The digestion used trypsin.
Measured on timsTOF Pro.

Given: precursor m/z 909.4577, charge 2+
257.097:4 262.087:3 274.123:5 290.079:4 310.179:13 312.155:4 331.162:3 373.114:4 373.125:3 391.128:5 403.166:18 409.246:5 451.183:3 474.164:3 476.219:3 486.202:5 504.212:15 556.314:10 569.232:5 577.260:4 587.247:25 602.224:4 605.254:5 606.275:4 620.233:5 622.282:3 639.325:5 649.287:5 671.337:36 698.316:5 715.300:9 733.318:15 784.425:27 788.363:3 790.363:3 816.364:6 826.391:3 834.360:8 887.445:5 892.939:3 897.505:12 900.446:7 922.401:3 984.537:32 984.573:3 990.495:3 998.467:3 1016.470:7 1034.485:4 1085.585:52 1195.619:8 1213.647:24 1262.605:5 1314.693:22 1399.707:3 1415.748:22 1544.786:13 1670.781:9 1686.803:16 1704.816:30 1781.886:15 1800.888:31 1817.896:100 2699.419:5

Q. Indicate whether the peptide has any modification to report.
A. Yes. To be listed: carbamidomethylation on C2.

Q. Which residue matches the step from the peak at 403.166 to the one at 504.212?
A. That is a gap of 101.046, so it matches threonine (T) (residue mass 101.048).

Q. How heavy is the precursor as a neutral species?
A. Result 1816.901 Da; calc: (m/z − 1.00728) × 2.

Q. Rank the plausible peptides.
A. IC[+57.0215]ETTQTSIIDFVYK
Confidence: 99%

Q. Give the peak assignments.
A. 310.179 [y2]; 409.246 [y3]; 556.314 [y4]; 671.337 [y5]; 784.425 [y6]; 897.505 [y7]; 984.537 [y8]; 1085.585 [y9]; 1213.647 [y10]; 1314.693 [y11]; 1415.748 [y12]; 1544.786 [y13]; 1704.816 [y14]; 274.123 [b2]; 403.166 [b3]; 504.212 [b4]; 605.254 [b5]; 733.318 [b6]; 834.360 [b7]; 1034.485 [b9]; 1262.605 [b11]; 1195.619 [y10-H2O]; 1686.803 [y14-H2O]; 486.202 [b4-H2O]; 587.247 [b5-H2O]; 715.300 [b6-H2O]; 816.364 [b7-H2O]; 1016.470 [b9-H2O]; 476.219 [a4]; 900.446 [precursor-H2O++]; 1817.896 [precursor]; 262.087 [int(C[+57.0215]E-CO)]; 290.079 [int(C[+57.0215]E)]; 331.162 [int(TTQ)]; 391.128 [int(C[+57.0215]ET)]

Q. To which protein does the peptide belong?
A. Uncharacterized protein (A0A8C9XGN0, Sander lucioperca), residues 1516 to 1530 (other genes whose proteins hold it: 4).

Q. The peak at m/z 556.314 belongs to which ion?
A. The peak at m/z 556.314 is y4: the last 4 residues (FVYK), charge 1+.

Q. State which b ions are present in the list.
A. b2, b3, b4, b5, b6, b7, b9 and b11.